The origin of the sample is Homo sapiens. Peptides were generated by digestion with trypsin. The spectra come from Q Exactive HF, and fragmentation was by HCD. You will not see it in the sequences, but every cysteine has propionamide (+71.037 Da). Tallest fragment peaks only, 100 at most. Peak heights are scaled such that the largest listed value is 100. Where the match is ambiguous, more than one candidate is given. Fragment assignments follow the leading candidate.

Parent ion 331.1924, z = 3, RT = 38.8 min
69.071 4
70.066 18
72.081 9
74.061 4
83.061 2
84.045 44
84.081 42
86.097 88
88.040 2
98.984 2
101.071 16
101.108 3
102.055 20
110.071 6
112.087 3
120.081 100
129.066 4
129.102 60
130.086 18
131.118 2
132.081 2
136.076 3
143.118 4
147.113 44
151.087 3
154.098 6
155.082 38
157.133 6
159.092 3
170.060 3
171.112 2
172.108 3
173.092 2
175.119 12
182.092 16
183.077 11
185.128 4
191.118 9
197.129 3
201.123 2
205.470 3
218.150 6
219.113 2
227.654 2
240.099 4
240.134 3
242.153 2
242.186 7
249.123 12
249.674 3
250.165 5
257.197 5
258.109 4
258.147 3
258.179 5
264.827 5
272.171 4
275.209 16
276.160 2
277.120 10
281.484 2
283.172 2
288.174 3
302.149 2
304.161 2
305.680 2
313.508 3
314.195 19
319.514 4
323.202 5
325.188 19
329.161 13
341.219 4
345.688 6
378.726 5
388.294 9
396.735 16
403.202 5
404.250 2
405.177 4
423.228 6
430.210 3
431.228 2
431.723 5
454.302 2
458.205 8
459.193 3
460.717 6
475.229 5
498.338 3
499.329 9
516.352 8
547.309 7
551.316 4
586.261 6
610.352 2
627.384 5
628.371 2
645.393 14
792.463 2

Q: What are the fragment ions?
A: 147.113 y(1) +K, 74.061 y(1)^2+, 275.209 y(2) +K, 388.294 y(3) +I, 516.352 y(4) +Q, 645.393 y(5) +E, 323.202 y(5)^2+, 792.463 y(6) +F, 396.735 y(6)^2+, 264.827 y(6)^3+, 423.228 b(7)^2+, 129.102 y(1)-H2O, 130.086 y(1)-NH3, 257.197 y(2)-H2O, 258.179 y(2)-NH3, 498.338 y(4)-H2O, 499.329 y(4)-NH3, 250.165 y(4)-NH3^2+, 627.384 y(5)-H2O, 628.371 y(5)-NH3, 314.195 y(5)-H2O^2+, 182.092 b(2)-H2O, 183.077 b(2)-NH3, 329.161 b(3)-H2O, 458.205 b(4)-H2O, 459.193 b(4)-NH3, 586.261 b(5)-H2O, 101.071 a(1), 172.108 a(2), 325.188 precursor-H2O^3+, 191.118 AF-CO internal, 219.113 AF internal, 240.099 EQ-H2O internal, 242.186 IK internal, 249.123 FE-CO internal, 258.109 EQ internal, 277.120 FE internal, 405.177 FEQ internal, 84.045 imm E-H2O, 84.081 imm K-NH3, 86.097 imm L/I, 101.108 imm K, 102.055 imm E, 120.081 imm F

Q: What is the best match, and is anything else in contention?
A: QAFEQIKK (very strong)